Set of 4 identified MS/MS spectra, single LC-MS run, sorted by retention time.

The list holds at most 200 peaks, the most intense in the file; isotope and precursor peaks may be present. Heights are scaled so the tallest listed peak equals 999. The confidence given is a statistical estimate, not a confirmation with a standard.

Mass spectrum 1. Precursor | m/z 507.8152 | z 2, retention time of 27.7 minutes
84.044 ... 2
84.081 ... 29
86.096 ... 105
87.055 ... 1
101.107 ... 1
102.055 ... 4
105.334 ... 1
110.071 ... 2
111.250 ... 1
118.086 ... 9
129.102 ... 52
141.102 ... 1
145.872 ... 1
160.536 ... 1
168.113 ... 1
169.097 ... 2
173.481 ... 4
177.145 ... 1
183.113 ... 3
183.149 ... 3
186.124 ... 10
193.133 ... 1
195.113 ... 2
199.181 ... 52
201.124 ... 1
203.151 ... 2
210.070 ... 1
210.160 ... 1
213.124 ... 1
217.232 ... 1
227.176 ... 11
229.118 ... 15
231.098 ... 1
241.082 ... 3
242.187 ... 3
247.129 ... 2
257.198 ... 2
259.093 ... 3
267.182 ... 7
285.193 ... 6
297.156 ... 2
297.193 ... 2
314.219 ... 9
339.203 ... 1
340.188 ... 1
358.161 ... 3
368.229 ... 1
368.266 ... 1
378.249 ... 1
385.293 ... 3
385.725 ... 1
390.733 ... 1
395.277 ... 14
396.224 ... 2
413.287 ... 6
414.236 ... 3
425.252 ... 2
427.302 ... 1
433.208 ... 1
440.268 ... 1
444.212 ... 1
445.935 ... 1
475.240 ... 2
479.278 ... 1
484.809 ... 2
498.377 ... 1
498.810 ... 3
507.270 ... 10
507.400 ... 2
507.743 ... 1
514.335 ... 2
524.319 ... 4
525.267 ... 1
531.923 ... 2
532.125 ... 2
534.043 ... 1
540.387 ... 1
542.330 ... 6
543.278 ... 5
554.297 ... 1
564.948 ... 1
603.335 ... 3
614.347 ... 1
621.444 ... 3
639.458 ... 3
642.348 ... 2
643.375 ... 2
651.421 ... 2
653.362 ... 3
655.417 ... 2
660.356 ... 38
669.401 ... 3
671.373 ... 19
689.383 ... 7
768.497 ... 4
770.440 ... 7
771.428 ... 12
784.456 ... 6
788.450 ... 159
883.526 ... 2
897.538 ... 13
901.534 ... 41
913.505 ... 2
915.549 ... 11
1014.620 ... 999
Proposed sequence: IIKGKVEEV (confidence 99%)
Error: +3.7 ppm; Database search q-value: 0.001
Fragment matches: precursor = 1014.620; y7 = 788.450; Imm-L/I = 86.096; a2 = 199.181; y8 = 901.534; y6 = 660.356; Imm-K-NH3 = 84.081; y2-H2O = 229.118; b8 = 897.538; y7-NH3 = 771.428; b2 = 227.176; int. KGK = 314.219; y1 = 118.086; y7-H2O = 770.440; int. KGKV = 413.287; int. GKV = 285.193; b7 = 768.497; Imm-E = 102.055; y3-H2O = 358.161; y5 = 603.335; precursor-H2O^2 = 498.810; b6 = 639.458; b6-H2O = 621.444; int. GKVE = 414.236; y8-H2O = 883.526; y2 = 247.129; y6-H2O = 642.348; y4 = 475.240; Imm-E-H2O = 84.044; b8-H2O^2 = 440.268; b5 = 540.387; int. IKGK = 427.302; y7-H2O^2 = 385.725; Imm-K = 101.107

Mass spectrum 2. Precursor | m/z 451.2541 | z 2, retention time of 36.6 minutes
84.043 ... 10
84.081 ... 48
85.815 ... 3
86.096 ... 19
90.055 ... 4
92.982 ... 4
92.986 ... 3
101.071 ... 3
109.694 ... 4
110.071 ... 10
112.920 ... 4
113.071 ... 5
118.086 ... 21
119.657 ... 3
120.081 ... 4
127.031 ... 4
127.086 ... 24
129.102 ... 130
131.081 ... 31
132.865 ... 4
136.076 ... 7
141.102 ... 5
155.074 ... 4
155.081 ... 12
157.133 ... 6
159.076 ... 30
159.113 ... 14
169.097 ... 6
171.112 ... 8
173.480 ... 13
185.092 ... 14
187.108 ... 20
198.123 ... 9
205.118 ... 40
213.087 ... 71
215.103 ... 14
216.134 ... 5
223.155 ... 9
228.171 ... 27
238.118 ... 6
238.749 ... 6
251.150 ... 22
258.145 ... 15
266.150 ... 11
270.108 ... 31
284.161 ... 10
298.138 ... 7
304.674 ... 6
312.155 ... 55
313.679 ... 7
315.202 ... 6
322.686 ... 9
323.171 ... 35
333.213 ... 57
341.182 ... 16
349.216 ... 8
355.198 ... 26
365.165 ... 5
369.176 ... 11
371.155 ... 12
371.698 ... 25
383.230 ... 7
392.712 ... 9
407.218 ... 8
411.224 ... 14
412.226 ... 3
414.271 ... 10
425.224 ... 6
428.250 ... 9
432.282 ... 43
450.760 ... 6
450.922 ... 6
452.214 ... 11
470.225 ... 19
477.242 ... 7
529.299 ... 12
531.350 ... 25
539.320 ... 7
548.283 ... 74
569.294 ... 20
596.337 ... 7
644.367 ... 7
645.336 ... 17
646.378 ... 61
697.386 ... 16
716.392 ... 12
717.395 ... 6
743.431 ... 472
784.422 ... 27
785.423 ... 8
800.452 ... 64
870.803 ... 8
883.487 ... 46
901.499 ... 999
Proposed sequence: TGPDVVKSV (confidence 99%)
Error: +2.2 ppm; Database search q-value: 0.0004
Fragment matches: precursor = 901.499; y7 = 743.431; y8 = 800.452; y6 = 646.378; y3 = 333.213; int. PDV = 312.155; Imm-K-NH3 = 84.081; y4 = 432.282; y2 = 205.118; a2 = 131.081; int. GPD = 270.108; b2 = 159.076; b8 = 784.422; y5 = 531.350; y1 = 118.086; y2-H2O = 187.108; b6 = 569.294; b5 = 470.225; b7 = 697.386; int. PDVV = 411.224; b4 = 371.155; int. GPDV = 369.176; y4-H2O = 414.271; b8^2 = 392.712; b8 M+1 = 785.423; int. PDVVK = 539.320; y3-H2O = 315.202; b3-H2O = 238.118; int. PDVV M+1 = 412.226

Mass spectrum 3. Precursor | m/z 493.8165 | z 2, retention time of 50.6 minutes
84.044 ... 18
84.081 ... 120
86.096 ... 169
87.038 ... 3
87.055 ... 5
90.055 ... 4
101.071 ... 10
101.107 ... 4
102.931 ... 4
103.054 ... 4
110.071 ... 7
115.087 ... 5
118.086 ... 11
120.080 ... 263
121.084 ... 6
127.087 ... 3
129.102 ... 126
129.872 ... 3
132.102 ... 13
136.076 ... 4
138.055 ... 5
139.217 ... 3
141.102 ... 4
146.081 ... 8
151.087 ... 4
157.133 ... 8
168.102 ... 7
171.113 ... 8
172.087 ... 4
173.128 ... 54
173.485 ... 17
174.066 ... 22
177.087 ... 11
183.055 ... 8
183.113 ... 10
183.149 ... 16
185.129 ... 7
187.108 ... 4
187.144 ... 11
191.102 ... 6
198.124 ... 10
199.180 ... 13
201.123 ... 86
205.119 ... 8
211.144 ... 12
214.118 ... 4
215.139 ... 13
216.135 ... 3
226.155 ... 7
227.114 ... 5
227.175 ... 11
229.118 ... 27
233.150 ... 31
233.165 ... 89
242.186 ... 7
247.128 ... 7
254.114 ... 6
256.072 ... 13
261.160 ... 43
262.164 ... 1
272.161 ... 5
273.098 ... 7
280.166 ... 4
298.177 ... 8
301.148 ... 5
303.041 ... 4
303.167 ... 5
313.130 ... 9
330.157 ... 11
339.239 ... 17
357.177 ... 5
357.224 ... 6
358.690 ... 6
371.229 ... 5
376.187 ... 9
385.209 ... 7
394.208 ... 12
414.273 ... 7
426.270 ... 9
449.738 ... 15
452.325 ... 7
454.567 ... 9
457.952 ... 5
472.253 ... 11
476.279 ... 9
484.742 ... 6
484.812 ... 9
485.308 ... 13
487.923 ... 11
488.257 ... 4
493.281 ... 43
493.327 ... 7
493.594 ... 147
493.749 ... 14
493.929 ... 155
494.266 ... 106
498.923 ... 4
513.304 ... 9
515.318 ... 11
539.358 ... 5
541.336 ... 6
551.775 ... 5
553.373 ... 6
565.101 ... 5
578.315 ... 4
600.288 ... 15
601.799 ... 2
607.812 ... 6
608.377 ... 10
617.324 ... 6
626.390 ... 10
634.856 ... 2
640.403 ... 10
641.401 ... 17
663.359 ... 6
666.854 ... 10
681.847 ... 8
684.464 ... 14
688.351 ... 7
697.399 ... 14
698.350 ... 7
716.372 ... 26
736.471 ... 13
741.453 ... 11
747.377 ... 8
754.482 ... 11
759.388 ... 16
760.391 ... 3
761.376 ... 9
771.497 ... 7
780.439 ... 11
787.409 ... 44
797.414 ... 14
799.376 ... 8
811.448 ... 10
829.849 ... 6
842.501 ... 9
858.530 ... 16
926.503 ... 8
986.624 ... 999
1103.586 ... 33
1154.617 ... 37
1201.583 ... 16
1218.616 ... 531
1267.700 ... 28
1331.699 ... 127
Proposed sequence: KSSPLKITL (confidence 90%)
Error: +1.3 ppm; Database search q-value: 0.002
Fragment matches: precursor = 986.624; Imm-L/I = 86.096; Imm-K-NH3 = 84.081; y2 = 233.150; b6 = 641.401; y8 = 858.530; y6 = 684.464; precursor-NH3^2 = 485.308; b7-H2O = 736.471; y1 = 132.102; y2-H2O = 215.139; b7 = 754.482; b2-H2O = 198.124; precursor-H2O^2 = 484.812; b5 = 513.304; y7 = 771.497; b3 = 303.167; a1 = 101.107; b2 = 216.135

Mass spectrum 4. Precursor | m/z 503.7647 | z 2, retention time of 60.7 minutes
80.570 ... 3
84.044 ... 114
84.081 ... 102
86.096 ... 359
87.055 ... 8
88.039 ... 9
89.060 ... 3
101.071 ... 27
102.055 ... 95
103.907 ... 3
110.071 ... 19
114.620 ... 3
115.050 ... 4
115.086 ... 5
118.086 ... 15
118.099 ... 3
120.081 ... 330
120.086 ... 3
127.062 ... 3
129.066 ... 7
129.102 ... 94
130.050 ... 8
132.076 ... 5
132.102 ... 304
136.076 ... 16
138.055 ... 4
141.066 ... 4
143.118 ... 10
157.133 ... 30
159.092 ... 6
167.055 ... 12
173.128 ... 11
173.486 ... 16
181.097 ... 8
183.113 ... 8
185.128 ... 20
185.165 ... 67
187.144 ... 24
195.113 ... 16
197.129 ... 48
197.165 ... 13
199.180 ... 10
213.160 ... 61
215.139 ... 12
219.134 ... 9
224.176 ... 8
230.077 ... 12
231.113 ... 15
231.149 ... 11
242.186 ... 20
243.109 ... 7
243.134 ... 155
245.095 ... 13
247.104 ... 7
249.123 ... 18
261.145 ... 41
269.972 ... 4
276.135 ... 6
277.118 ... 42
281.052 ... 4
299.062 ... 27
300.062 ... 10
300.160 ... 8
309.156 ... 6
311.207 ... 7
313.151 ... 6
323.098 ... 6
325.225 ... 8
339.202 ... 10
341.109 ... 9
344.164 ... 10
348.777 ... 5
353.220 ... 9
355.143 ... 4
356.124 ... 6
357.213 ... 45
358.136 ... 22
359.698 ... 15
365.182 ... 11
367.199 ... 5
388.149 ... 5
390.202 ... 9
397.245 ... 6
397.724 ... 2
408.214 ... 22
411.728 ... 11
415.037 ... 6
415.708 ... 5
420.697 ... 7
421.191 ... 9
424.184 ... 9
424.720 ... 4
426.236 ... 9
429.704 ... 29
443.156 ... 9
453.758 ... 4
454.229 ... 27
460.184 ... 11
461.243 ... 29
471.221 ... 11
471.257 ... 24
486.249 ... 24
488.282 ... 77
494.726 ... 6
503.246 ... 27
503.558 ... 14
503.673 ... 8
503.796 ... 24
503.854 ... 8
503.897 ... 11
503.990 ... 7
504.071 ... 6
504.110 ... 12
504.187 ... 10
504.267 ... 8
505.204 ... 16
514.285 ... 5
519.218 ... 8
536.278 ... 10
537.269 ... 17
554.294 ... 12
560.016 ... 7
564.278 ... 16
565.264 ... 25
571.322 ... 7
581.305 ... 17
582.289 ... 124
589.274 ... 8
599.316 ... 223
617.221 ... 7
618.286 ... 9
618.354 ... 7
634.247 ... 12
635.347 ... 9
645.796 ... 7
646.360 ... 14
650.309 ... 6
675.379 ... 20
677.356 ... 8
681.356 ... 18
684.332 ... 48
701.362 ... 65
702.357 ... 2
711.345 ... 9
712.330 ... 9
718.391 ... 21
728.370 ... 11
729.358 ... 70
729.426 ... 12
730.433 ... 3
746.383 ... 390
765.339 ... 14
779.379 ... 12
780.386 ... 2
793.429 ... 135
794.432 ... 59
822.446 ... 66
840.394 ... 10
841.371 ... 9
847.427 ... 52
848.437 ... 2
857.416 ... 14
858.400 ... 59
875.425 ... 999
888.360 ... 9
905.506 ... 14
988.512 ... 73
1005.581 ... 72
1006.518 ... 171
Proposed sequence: KLDNQFEL (confidence 99%)
Error: +1.7 ppm; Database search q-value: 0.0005
Fragment matches: b7 = 875.425; b6 = 746.383; Imm-L/I = 86.096; Imm-F = 120.081; y1 = 132.102; b5 = 599.316; precursor = 1006.518; y2-H2O = 243.134; b5-NH3 = 582.289; Imm-E-H2O = 84.044; Imm-K-NH3 = 84.081; Imm-E = 102.055; b6-NH3 = 729.358; b7-NH3 = 858.400; a7 = 847.427; b3 = 357.213; int. FE = 277.118; y2 = 261.145; b7-NH3^2 = 429.704; b4-NH3 = 454.229; Imm-Q = 101.071; b4 = 471.257; int. DNQ = 358.136; y3 = 408.214; a6 = 718.391; b2 = 242.186; int. FE-CO = 249.123; b5-H2O = 581.305; int. DNQF = 505.204; y6 = 765.339; b7-H2O = 857.416; int. DN = 230.077; int. LDNQ = 471.221; b6-H2O = 728.370; b6-NH3^2 = 365.182; b3-H2O = 339.202; Imm-D = 88.039; y3-H2O = 390.202; b2-H2O = 224.176; Imm-N = 87.055; int. NQFE = 519.218; b5^2 = 300.160; a5 = 571.322; int. NQ = 243.109; y5 = 650.309; int. QF = 276.135; a7 M+1 = 848.437

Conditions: The sample comes from Homo sapiens. Measurement was carried out with no protease digestion. Data were collected on Orbitrap Fusion.